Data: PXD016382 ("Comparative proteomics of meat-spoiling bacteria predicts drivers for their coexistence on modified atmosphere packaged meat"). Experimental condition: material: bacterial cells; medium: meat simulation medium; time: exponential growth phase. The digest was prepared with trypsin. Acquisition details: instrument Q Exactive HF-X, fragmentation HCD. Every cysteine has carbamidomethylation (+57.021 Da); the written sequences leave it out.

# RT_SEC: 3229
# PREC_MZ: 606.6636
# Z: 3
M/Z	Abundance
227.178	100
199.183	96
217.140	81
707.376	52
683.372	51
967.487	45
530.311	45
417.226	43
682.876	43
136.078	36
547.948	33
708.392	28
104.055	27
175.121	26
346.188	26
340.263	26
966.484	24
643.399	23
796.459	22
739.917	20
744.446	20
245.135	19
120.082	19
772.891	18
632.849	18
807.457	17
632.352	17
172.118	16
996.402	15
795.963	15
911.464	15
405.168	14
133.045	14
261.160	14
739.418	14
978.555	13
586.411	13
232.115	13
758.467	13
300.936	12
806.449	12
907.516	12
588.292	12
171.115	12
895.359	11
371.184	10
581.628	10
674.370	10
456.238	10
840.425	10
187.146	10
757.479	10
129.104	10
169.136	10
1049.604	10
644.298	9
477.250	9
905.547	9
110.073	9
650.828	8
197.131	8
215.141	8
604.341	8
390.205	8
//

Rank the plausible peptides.
GM[+15.9949]RPWPVAYTLLAGNR (0.99)

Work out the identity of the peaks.
175.121: y1
346.188: y3
417.226: y4
530.311: y5
643.399: y6
744.446: y7
907.516: y8
978.555: y9
807.457: y14++
644.298: b5
371.184: b6++
840.425: b7
911.464: b8
456.238: b8++
588.292: b10++
104.055: M immonium
136.078: Y immonium